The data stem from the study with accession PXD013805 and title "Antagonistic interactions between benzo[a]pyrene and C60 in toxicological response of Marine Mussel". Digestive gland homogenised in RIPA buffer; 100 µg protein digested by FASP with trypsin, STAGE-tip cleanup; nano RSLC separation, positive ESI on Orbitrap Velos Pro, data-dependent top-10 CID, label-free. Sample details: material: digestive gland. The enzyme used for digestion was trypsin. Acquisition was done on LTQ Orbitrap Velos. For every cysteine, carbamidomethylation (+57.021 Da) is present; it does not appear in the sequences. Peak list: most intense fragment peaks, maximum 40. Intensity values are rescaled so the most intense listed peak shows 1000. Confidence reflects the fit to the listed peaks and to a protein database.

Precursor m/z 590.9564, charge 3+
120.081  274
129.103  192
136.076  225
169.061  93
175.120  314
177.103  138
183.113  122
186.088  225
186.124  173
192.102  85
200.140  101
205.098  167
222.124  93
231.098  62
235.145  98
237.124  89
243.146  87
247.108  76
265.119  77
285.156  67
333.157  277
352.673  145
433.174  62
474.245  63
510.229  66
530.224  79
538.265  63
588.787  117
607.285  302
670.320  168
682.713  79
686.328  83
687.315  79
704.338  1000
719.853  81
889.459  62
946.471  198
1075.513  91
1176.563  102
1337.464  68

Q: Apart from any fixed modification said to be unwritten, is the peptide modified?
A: No.

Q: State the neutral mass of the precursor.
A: 1769.847 Da, the result of (m/z minus 1.00728) times 3.

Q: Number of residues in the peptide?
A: Residues: 16.

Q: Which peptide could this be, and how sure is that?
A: FGQVYTEGGKPPGYDR - 99%

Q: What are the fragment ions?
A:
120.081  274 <imm. F>
129.103  192 <unknown>
136.076  225 <imm. Y>
169.061  93 <unknown>
175.120  314 <y1>
177.103  138 <a2>
183.113  122 <unknown>
186.088  225 <int(GQ)>
186.124  173 <int(GK)>
192.102  85 <unknown>
200.140  101 <unknown>
205.098  167 <b2>
222.124  93 <unknown>
231.098  62 <int(TE)>
235.145  98 <unknown>
237.124  89 <int(YT-CO)>
243.146  87 <int(GGK)>
247.108  76 <y4-NH3^2>
265.119  77 <int(YT)>
285.156  67 <int(GQV)>
333.157  277 <b3>
352.673  145 <y6^2>
433.174  62 <int(PGYD)>
474.245  63 <unknown>
510.229  66 <y4>
530.224  79 <int(PPGYD)>
538.265  63 <y10^2>
588.787  117 <y11^2>
607.285  302 <y5>
670.320  168 <y12^2>
682.713  79 <unknown>
686.328  83 <y6-H2O>
687.315  79 <y6-NH3>
704.338  1000 <y6>
719.853  81 <y13^2>
889.459  62 <y8>
946.471  198 <y9>
1075.513  91 <y10>
1176.563  102 <y11>
1337.464  68 <unknown>

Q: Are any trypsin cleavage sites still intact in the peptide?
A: Count: 0.